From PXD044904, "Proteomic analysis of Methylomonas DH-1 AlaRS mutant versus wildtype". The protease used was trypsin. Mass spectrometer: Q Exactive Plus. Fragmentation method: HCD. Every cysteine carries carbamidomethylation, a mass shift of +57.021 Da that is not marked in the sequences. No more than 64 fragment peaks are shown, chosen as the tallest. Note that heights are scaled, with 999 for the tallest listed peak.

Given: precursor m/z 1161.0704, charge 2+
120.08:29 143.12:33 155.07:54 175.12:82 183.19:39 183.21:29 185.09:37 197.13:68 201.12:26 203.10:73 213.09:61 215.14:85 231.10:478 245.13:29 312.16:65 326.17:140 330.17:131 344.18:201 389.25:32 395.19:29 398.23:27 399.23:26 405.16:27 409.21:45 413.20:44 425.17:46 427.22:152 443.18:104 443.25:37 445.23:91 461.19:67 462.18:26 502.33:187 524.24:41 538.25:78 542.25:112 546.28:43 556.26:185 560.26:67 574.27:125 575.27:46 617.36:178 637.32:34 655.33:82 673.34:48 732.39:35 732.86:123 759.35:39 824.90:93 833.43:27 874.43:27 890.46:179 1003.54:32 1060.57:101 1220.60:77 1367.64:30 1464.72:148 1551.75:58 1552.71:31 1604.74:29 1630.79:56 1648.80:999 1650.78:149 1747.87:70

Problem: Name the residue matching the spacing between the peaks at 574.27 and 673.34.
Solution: With a residue mass of 99.07, valine (V) matches the gap of 99.07.

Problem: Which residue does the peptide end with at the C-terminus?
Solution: Arginine, symbol R.

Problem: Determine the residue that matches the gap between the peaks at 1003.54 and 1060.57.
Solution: For a gap of 57.03, the match is glycine (G), with residue mass 57.02.

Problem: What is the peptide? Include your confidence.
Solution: TEITEVPSPFCGIGTDDLTIR (confidence 99%)

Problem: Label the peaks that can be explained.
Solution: imm. F at 120.08; y1 at 175.12; internal PS at 185.09; internal VP at 197.13; a2 at 203.10; b2-18 at 213.09; internal IT at 215.14; b2 at 231.10; internal PF at 245.13; internal TEV-18 at 312.16; b3-18 at 326.17; internal TEV at 330.17; b3 at 344.18; y3 at 389.25; internal PFC at 405.16; internal EVPS at 413.20; b4-18 at 427.22; internal ITEV at 443.25; b4 at 445.23; y4 at 502.33; a5 at 546.28; b5-18 at 556.26; b5 at 574.27; internal PFCGI at 575.27; y5 at 617.36; b6-18 at 655.33; b6 at 673.34; y6 at 732.39; y13^2+ at 732.86; y15^2+ at 824.90; y7 at 833.43; y16^2+ at 874.43; y8 at 890.46; y9 at 1003.54; y10 at 1060.57; y11 at 1220.60; y13 at 1464.72; y14 at 1551.75; y15-18 at 1630.79; y15 at 1648.80; y16 at 1747.87

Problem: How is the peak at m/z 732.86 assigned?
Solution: The ion y13^2+ gives the peak at m/z 732.86; it corresponds to the last 13 residues (PFCGIGTDDLTIR), charge 2+.

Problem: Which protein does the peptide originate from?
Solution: Formylmethanofuran dehydrogenase subunit B (A1356_06685, A0AA91DFP0, Methylomonas koyamae), residues 2 to 22 (shared; other genes: 1).

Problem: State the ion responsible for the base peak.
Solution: Peak m/z 1648.80 -> y15: the last 15 residues (PSPFCGIGTDDLTIR), charge 1+.